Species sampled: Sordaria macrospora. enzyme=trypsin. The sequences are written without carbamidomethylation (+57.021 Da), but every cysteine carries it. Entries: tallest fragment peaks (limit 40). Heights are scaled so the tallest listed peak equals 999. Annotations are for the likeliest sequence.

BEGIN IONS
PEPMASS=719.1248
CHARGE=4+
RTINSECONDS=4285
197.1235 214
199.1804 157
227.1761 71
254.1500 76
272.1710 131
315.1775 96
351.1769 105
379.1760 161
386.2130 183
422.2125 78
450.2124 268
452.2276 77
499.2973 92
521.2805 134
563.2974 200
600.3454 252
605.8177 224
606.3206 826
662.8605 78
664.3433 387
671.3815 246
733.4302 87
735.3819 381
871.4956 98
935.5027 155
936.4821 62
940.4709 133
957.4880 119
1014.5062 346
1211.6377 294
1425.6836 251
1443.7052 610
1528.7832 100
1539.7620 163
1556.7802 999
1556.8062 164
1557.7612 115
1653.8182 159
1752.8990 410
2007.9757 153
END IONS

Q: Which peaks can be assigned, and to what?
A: 1556.7802 (b15), 1443.7052 (b14), 1752.8990 (b17), 664.3433 (y6), 735.3819 (y7), 450.2124 (y4), 600.3454 (y6-CH4SO), 1425.6836 (b14-H2O), 671.3815 (y7-CH4SO), 563.2974 (y5), 386.2130 (y4-CH4SO), 1539.7620 (b15-NH3), 379.1760 (y3), 1653.8182 (b16), 935.5027 (y9), 2007.9757 (b19-H2O), 521.2805 (b5), 351.1769 (b3), 1528.7832 (a15), 871.4956 (y9-CH4SO), 315.1775 (y3-CH4SO), 499.2973 (y5-CH4SO), 733.4302 (b7), 422.2125 (b4)

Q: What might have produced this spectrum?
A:
1. NVHAVIVGEHGDSQLPVWSLATIAGM[Oxidation]R	99%

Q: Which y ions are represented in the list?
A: y3, y4, y5, y6, y7 and y9.

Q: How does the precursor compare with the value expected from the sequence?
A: Since the calculated m/z is 719.1236, the error works out to +1.6 ppm.

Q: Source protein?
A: L-lactate dehydrogenase (SMACR_01412, A0A8S8ZVU1), residues 176 to 202.

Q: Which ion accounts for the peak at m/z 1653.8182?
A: What appears at m/z 1653.8182 is b16, namely the first 16 residues (NVHAVIVGEHGDSQLP), charge 1+.